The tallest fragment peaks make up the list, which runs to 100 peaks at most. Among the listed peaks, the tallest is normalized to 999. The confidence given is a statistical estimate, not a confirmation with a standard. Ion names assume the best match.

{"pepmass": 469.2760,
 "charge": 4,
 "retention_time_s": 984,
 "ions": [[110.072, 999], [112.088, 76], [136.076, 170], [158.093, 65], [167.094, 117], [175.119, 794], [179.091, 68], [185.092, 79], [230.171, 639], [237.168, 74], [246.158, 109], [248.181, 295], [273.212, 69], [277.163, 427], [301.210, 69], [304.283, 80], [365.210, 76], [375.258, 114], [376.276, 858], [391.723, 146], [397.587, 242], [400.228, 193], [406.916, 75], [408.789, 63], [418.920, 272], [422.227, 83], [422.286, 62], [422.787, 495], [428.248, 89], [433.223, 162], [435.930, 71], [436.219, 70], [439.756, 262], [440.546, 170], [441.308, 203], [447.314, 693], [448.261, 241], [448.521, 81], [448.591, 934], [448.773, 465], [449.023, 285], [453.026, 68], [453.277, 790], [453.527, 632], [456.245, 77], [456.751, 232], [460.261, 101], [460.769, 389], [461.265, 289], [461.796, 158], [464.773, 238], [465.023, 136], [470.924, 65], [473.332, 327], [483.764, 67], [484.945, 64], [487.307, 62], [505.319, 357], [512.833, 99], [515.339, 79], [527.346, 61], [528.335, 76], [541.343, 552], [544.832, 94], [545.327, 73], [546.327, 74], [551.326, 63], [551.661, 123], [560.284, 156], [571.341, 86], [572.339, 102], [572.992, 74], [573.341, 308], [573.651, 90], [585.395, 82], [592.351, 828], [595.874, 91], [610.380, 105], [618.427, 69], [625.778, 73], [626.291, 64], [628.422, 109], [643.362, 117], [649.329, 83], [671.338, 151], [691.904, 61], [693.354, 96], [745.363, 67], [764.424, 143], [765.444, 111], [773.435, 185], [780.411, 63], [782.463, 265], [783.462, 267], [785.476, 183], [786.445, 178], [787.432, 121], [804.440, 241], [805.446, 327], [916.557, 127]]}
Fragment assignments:
mz,ion
376.276,y(1)
505.319,y(2)
592.351,y(3)
365.210,y(4) 2+
487.307,b(3)
422.787,b(4) 2+
544.832,b(6) 2+
573.341,b(7) 2+
428.248,b(8) 3+
453.277,prec-CH4SO 4+
464.773,prec-H2O 4+
465.023,prec-NH3 4+
110.072,imm(H)
230.171,tag ion
453.527,prec-CH4SO 4+ 13C
Shortlist:
1. [TMT6plex]-LGSK[TMT6plex]PM[Oxidation]GHSEK[TMT6plex], 0.99
Elemental formula: C73[13C]12H143N18[15N]3O23S | Precursor error: +2.6 ppm | Intensity explained: 32% | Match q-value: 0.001 | Protein: Jouberin (Ahi1, Q6DTM3) | Protein's organism: Rattus norvegicus | Measured neutral mass: 1873.075 Da | Residues whose order the peaks leave open: L1-S3, P5-M6

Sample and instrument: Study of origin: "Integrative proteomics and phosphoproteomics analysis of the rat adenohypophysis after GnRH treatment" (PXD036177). The sample under study is from Rattus norvegicus. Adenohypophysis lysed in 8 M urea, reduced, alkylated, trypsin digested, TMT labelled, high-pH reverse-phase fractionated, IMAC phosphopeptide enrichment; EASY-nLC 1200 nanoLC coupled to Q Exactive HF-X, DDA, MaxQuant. Cleavage enzyme: trypsin. MS/MS fragmentation: HCD.